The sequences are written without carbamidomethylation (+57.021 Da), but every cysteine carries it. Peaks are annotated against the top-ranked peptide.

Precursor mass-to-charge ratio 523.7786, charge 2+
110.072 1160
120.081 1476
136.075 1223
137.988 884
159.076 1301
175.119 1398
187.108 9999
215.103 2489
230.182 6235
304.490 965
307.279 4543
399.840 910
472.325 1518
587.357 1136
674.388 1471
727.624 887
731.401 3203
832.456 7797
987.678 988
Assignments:
- 175.119: y1 +R
- 472.325: y4 +LLA
- 587.357: y5 +D
- 674.388: y6 +S
- 731.401: y7 +G
- 832.456: y8 +T
- 215.103: b2 +DV
- 187.108: a2
- 159.076: TG internal
Putative peptide: DVTGSDLLAR (almost certain, 99%)
Mods: none | Elemental formula: C43H75N13O17 | Precursor mass error: +2.2 ppm | Share of listed intensity explained: 61% | Stretches of unproven order: D1-V2, L7-A9

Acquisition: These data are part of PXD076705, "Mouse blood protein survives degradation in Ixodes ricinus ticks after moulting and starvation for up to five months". The material is from Ixodes ricinus. The study asks whether mouse blood proteins taken up by Ixodes ricinus larvae persist through moulting into nymphs and during later starvation, which is relevant to alpha-Gal sensitisation by ticks. Larvae were fed on mice and moulted into nymphs, and pooled nymphs were analysed at 0, 10 and 20 weeks of starvation. Unfed larvae served as the negative control. Sample conditions: material: whole tick protein extract (pooled ticks). The peptides result from digestion with trypsin. Run on Q Exactive HF, fragmented with HCD.